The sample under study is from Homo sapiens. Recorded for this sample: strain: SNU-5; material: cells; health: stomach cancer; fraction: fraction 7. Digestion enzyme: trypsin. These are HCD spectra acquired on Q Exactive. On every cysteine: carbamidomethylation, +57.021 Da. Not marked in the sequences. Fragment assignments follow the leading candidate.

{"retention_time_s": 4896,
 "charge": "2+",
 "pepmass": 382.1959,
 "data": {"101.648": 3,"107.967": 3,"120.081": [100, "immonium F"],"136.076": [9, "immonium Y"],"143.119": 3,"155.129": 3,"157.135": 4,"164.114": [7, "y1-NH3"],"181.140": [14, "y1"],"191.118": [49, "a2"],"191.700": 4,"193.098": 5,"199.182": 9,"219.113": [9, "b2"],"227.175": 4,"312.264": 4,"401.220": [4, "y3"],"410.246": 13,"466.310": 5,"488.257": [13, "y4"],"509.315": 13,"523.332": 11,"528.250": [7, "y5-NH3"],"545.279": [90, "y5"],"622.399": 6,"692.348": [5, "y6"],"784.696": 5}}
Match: AFGSGYR[Label:13C(6)] 99%
Mods: a heavy SILAC label on R7 | Formula: C28[13C]6H48N10O10 | Calculated mass: 762.3756 Da | Matched intensity: 76% | Backbone bonds with an ion: 5 of 6 | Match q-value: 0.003 | Protein match: Eukaryotic translation initiation factor 4B (EIF4B, P23588) | Measured neutral mass: 762.377 Da